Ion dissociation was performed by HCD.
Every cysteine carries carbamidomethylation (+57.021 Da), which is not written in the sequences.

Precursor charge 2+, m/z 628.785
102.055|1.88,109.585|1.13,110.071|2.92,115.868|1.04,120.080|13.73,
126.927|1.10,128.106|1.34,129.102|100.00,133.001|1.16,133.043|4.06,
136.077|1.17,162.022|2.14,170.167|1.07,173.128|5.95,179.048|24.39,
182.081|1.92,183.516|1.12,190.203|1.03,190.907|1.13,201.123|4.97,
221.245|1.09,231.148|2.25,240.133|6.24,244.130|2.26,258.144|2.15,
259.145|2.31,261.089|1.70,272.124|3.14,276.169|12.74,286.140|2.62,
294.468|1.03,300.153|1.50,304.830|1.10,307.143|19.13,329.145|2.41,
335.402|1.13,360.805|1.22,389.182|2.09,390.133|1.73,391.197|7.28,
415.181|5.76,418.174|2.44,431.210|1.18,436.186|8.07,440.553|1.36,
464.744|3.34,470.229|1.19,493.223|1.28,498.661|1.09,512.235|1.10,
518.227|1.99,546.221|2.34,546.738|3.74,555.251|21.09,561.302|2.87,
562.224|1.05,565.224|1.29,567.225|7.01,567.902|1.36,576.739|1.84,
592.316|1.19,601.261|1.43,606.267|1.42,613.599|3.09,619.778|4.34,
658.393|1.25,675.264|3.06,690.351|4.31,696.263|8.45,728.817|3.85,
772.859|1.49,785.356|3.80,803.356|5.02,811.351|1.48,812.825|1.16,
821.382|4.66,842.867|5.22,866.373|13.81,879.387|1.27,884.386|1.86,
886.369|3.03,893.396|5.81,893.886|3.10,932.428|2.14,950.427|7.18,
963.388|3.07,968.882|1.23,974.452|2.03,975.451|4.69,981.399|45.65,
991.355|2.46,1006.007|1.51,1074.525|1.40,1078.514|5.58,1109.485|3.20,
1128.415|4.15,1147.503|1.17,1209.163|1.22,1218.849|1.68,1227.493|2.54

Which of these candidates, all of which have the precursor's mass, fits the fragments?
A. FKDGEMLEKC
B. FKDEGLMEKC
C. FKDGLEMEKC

C: FKDGLEMEKC. Matched fragment ions of the b and y series: 12 for A, 14 for B and 16 for C.

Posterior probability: 99%
Interpreted peaks: 981.399 y8, 179.048 y1, 555.251 y9^2, 307.143 y2, 866.373 y7, 120.080 imm F, 276.169 b2, 696.263 y5, 436.186 y3, 391.197 b3, 950.427 b8, 567.225 y4, 240.133 internal EK-H2O, 415.181 internal DGLE, 1078.514 b9, 821.382 b7, 619.778 precursor-H2O^2, 690.351 b6, 133.043 imm C(cam), 546.738 y9-NH3^2, 1109.485 y9, 963.388 y8-H2O, 561.302 b5, 286.140 internal DGL, 418.174 y3-H2O, 259.145 b2-NH3, 244.130 internal KD, 258.144 internal EK, 389.182 internal MEK, 518.227 internal EMEK, 102.055 imm E, 390.133 internal EME, 261.089 internal EM, 300.153 internal GLE